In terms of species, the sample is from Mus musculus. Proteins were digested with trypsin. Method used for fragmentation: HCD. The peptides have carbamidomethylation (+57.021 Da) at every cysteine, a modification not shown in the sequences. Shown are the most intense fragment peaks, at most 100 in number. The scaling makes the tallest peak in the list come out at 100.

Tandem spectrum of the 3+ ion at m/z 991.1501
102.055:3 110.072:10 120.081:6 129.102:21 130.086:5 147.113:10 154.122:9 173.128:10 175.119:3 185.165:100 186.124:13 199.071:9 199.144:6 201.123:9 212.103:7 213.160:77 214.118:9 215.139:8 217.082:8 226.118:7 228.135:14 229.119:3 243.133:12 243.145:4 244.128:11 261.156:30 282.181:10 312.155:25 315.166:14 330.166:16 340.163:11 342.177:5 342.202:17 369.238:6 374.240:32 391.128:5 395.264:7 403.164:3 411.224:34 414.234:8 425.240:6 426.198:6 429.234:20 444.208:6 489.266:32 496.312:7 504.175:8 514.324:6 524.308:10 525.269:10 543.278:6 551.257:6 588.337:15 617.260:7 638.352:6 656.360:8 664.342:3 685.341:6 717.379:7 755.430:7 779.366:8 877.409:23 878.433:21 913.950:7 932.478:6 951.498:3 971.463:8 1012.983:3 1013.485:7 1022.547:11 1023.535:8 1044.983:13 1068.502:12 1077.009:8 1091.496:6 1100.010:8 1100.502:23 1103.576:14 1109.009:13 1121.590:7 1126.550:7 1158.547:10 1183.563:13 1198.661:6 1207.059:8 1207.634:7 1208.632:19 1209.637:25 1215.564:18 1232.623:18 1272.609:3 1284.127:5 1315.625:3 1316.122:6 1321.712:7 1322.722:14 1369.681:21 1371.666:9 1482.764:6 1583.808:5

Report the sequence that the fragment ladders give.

The precursor, m/z 991.1501 with charge state 3+, has neutral mass 2970.428 Da.

y ions, from the C-terminus, starting at water plus a proton (19.018):
y1 147.113: +128.095 = K
y2 261.156: +114.043 = N
y3 374.240: +113.084 = L/I
y4 489.266: +115.026 = D
y5 588.337: +99.071 = V
y6 717.379: +129.042 = E
y7 877.409: +160.030 = C(+57.02)
y9 1103.576: +226.167 = perhaps L/I + L/I
y10 1232.623: +129.047 = E
y11 1369.681: +137.058 = H
y12 1482.764: +113.083 = L/I
y13 1583.808: +101.044 = T
Step from the last y ion to MH+: 1387.63 = unidentified residues

The b ions, taken from the N-terminus, build up from a proton (1.007):
b2 213.160: +212.153 = possibly L/I + V
b3 342.202: +129.042 = E
b4 429.234: +87.032 = S
b6 656.360: +227.126 = possibly A + R, or L/I + N, or Q + V
b7 755.430: +99.070 = V

b 755.430 plus y 1583.808 differs from the neutral mass plus two protons by 633.21 = unidentified residues

These singly charged ions give only part of the sequence: {212.153}ES{227.126}V{633.21}TLHE{226.167}CEVDLNK. L stands for leucine or isoleucine, which have the same mass.

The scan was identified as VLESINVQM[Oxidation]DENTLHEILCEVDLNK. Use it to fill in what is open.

212.153 = VL (calculated 212.152)
227.126 = IN (calculated 227.127)
633.21 = QM[Oxidation]DEN (calculated 633.206)
226.167 = IL (calculated 226.168)
Calculated mass 2970.431 Da; observed 2970.428 Da.

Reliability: 99%
Matched peaks: 147.113 [y1 +K] | 261.156 [y2 +N] | 374.240 [y3 +L] | 489.266 [y4 +D] | 588.337 [y5 +V] | 717.379 [y6 +E] | 877.409 [y7 +C] | 1103.576 [y9 +IL] | 1232.623 [y10 +E] | 1369.681 [y11 +H] | 685.341 [y11 2+] | 1482.764 [y12 +L] | 1583.808 [y13 +T] | 913.950 [y15 2+ +EN] | 971.463 [y16 2+ +D] | 1044.983 [y17 2+ +M[Oxidation]] | 1109.009 [y18 2+ +Q] | 1158.547 [y19 2+ +V] | 1215.564 [y20 2+ +N] | 1315.625 [y22 2+ +SI] | 213.160 [b2 +VL] | 342.202 [b3 +E] | 429.234 [b4 +S] | 656.360 [b6 +IN] | 755.430 [b7 +V] | 129.102 [y1-H2O] | 130.086 [y1-NH3] | 243.145 [y2-H2O] | 244.128 [y2-NH3] | 1012.983 [y17-CH4SO 2+] | 1077.009 [y18-CH4SO 2+] | 1100.010 [y18-H2O 2+] | 1100.502 [y18-NH3 2+] | 1126.550 [y19-CH4SO 2+] | 1207.059 [y20-NH3 2+] | 411.224 [b4-H2O] | 524.308 [b5-H2O] | 638.352 [b6-H2O] | 1183.563 [b20-H2O 2+] | 185.165 [a2] | 173.128 [SI-CO internal] | 186.124 [NV-CO internal] | 199.071 [ES-H2O internal] | 201.123 [SI internal] | 214.118 [NV internal] | 215.139 [TL internal] | 217.082 [ES internal] | 228.135 [IN internal] | 229.119 [EV internal] | 243.133 [LE internal] | 312.155 [LES-H2O internal] | 315.166 [SIN internal] | 330.166 [LES internal] | 342.177 [NVQ internal] | 391.128 [QM[Oxidation]D internal] | 403.164 [LCE internal] | 414.234 [SINV internal] | 444.208 [ESIN internal] | 504.175 [CEVD internal] | 102.055 [immonium E] | 110.072 [immonium H] | 1013.485 [y17-CH4SO 2+ isotope] | 1316.122 [y22 2+ isotope]